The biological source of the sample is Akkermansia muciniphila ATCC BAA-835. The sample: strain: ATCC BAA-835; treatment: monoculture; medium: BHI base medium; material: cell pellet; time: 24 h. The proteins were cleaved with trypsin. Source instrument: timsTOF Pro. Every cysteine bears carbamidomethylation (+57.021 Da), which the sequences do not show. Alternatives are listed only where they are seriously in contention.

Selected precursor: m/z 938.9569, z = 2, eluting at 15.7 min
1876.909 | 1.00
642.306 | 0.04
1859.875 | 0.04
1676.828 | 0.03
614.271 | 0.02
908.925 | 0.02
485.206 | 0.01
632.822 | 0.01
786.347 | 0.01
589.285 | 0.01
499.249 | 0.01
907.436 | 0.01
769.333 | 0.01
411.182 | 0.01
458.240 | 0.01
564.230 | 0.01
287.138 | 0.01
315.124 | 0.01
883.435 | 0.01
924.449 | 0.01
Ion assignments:
- y4, 458.24
- y8, 907.44
- y16, 1676.83
- b3, 315.12
- b5, 499.25
- b6, 614.27
- b8-NH3, 769.33
- a3, 287.14
- precursor, 1876.91
Candidate: AENAIDATIAHQPSPGER (probable, 90%)
Modified residues: none
Molecular formula: C78H125N25O29
Precursor mass error: -4.4 ppm
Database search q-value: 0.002
Neutral mass: 1875.899 Da
Cleavage: one end was not made by the enzyme
Order taken from the database: A1-E2, A4-I5, A7-A10, H11-S14, P15-R18